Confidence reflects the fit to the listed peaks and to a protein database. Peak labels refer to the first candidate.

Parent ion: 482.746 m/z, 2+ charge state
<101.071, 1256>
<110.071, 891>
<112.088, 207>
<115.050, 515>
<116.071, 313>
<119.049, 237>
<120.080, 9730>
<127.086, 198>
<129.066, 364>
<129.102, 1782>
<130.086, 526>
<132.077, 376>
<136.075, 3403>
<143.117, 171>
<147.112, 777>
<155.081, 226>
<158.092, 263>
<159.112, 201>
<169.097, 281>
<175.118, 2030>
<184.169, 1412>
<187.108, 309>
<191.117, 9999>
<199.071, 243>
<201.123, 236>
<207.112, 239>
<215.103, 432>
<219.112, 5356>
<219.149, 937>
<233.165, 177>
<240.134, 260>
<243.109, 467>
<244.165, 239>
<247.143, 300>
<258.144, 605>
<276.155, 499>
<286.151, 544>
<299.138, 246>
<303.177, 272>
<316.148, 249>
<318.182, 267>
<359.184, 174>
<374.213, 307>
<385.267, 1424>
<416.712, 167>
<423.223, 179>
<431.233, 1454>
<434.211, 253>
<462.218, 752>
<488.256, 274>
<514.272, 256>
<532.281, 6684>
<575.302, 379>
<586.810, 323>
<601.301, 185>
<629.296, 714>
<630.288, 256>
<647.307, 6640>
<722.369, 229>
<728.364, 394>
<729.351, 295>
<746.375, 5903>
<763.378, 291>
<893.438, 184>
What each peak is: none
Possible sequences: unassigned

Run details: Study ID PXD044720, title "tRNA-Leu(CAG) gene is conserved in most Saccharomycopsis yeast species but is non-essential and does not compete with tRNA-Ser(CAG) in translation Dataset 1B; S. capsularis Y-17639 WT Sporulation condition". The specimen is from Saccharomycopsis capsularis. The proteins were cleaved with trypsin. Instrument | Q Exactive. Peaks come from MaxQuant's processed lists, in which most multiply charged fragments are given as 1+.